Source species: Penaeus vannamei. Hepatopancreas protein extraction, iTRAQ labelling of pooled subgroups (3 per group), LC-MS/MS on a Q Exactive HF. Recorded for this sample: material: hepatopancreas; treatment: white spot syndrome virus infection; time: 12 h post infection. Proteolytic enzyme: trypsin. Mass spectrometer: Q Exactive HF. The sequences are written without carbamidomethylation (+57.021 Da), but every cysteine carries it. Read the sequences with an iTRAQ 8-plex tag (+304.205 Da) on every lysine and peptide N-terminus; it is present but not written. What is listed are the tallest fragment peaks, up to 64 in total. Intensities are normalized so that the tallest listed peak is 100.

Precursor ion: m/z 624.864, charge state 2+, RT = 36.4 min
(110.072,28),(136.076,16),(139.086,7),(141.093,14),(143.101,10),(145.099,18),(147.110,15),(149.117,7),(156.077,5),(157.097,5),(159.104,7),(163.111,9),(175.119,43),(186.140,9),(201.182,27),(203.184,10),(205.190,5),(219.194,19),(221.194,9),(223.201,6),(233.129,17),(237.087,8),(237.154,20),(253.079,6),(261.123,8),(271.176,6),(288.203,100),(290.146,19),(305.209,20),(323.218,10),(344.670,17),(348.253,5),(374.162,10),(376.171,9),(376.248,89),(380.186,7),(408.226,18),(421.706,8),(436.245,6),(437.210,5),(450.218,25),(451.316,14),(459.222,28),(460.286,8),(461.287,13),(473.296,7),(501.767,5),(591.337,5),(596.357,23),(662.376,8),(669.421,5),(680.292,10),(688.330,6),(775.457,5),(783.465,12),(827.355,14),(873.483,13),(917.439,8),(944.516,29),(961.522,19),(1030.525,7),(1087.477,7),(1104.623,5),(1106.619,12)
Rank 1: ATNALADLR
Confidence: 99%
Chemical formula: C46[13C]7H93N16[15N]O17
Monoisotopic mass: 1247.7141 Da
Protein: Laminin subunit beta-1 (C7M84_007646, A0A423TBN1)
Protein's organism: Penaeus vannamei
Measured neutral mass: 1247.713 Da
Fragment matches:
| m/z | ion |
|---|---|
| 288.20 | y2 |
| 376.25 | b1 |
| 175.12 | y1 |
| 961.52 | b7 |
| 873.48 | y8 |
| 662.38 | b4 |
| 271.18 | y2-NH3 |
| 591.34 | b3 |
| 775.46 | b5 |
| 348.25 | a1 |